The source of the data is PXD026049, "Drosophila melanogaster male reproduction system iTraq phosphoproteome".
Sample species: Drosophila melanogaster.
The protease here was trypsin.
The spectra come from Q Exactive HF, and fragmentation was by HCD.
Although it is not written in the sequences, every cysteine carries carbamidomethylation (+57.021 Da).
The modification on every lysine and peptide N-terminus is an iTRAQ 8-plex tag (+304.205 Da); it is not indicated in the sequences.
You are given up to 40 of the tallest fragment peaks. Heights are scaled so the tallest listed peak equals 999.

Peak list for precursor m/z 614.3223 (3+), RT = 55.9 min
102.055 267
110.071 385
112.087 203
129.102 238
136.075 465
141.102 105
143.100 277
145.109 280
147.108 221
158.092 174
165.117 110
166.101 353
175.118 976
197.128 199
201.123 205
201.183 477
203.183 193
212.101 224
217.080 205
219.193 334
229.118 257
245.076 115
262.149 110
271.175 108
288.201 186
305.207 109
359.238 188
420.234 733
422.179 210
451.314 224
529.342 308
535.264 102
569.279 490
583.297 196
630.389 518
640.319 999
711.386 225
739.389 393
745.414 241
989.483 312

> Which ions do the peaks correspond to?
640.319 is b3+ | 175.118 is y1+ | 420.234 is b1+ | 630.389 is y6+ | 136.075 is immonium Y | 739.389 is b4+ | 989.483 is y9+ | 529.342 is y5+ | 102.055 is immonium E | 229.118 is int LD | 745.414 is y7+ | 201.123 is int LD-CO | 217.080 is int DT | 112.087 is immonium R-NH3 | 583.297 is b2+ | 359.238 is y3+ | 288.201 is y2+ | 158.092 is y1-NH3+ | 245.076 is int DE | 271.175 is y2-NH3+

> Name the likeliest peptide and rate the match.
DYGVLDEDTGLALR
Match confidence: confident, 99%

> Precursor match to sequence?
The computed m/z is 614.3246; the error is therefore -3.8 ppm.

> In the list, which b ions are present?
b1, b2, b3 and b4.